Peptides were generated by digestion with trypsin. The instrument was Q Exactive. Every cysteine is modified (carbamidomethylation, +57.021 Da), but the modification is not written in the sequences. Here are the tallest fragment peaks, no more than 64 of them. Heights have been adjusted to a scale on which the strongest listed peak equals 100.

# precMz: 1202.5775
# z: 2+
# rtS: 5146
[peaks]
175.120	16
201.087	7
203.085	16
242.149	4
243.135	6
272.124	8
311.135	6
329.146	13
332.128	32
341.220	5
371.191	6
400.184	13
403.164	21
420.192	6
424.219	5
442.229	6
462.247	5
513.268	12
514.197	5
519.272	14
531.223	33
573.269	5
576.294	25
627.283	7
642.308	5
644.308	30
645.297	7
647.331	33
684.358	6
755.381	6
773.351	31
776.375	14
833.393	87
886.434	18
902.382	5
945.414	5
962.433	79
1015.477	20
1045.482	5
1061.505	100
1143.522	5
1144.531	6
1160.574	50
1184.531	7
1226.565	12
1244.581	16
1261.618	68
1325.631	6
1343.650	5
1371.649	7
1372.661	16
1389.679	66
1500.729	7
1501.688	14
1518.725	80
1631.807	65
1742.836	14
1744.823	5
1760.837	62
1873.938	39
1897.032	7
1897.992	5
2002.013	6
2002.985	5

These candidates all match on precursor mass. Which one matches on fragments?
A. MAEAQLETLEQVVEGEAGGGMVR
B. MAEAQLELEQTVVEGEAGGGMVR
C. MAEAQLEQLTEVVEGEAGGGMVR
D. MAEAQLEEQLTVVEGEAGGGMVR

Best fit: B
Match counts for b and y ions: 22 for A, 28 for B, 22 for C and 25 for D.

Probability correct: 0.99
Interpreted peaks: [(175.120, "y1"), (462.247, "y4"), (519.272, "y5"), (576.294, "y6"), (647.331, "y7"), (776.375, "y8"), (833.393, "y9"), (962.433, "y10"), (1061.505, "y11"), (1160.574, "y12"), (1261.618, "y13"), (1389.679, "y14"), (1518.725, "y15"), (1631.807, "y16"), (1760.837, "y17"), (1873.938, "y18"), (2002.013, "y19"), (203.085, "b2"), (332.128, "b3"), (403.164, "b4"), (531.223, "b5"), (644.308, "b6"), (773.351, "b7"), (886.434, "b8"), (1015.477, "b9"), (1143.522, "b10"), (1244.581, "b11"), (1343.650, "b12"), (945.414, "y10-NH3"), (1372.661, "y14-NH3"), (1500.729, "y15-H2O"), (1501.688, "y15-NH3"), (1742.836, "y17-H2O"), (514.197, "b5-NH3"), (627.283, "b6-NH3"), (1226.565, "b11-H2O"), (1325.631, "b12-H2O"), (201.087, "internal AE"), (242.149, "internal QL"), (243.135, "internal LE"), (272.124, "internal AEA"), (311.135, "internal EAQ-H2O"), (329.146, "internal EAQ"), (371.191, "internal QLE"), (400.184, "internal AEAQ"), (442.229, "internal EAQL"), (1144.531, "b10 iso1")]